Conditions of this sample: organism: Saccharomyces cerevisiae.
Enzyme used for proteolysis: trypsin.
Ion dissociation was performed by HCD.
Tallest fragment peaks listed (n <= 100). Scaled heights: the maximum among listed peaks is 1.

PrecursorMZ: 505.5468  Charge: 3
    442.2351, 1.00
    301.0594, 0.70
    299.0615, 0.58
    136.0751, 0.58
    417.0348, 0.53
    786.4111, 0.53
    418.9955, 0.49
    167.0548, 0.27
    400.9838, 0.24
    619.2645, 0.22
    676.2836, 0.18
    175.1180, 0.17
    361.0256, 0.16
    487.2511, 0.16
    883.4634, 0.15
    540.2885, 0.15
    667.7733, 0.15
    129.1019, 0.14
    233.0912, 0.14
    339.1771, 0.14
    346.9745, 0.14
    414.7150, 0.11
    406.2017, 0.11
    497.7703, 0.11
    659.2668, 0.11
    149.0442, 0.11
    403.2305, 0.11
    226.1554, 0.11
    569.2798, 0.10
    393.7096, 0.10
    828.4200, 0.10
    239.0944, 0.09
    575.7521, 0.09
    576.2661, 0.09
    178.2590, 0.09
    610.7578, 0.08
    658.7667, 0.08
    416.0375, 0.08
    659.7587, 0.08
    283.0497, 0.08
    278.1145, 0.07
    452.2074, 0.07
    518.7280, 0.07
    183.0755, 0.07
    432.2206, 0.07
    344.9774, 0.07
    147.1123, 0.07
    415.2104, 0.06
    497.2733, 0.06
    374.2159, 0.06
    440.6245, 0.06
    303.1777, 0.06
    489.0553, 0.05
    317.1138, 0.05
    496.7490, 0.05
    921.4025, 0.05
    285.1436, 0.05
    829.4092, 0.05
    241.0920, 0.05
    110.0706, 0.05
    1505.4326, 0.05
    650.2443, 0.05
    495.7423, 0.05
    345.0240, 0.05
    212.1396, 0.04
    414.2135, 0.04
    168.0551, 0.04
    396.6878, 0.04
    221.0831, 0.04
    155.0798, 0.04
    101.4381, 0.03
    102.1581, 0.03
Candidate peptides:
#1 YNSNDEDHHLDR (confidence 99%)
Formula: C61H87N21O25
Mass error: +0.2 ppm
Share of listed intensity explained: 21%
Order taken from the database: L10-D11
Fragment matches: [(110.07, "imm(H)"), (136.08, "imm(Y)"), (175.12, "y1"), (278.11, "b2"), (339.18, "y5(2+)"), (396.69, "y6(2+)"), (403.23, "y3"), (452.21, "y7-H2O(2+)"), (518.73, "y8(2+)"), (540.29, "y4"), (575.75, "y9(2+)"), (610.76, "y10-NH3(2+)"), (619.26, "y10(2+)"), (667.77, "y11-NH3(2+)"), (676.28, "y11(2+)"), (921.40, "y7")]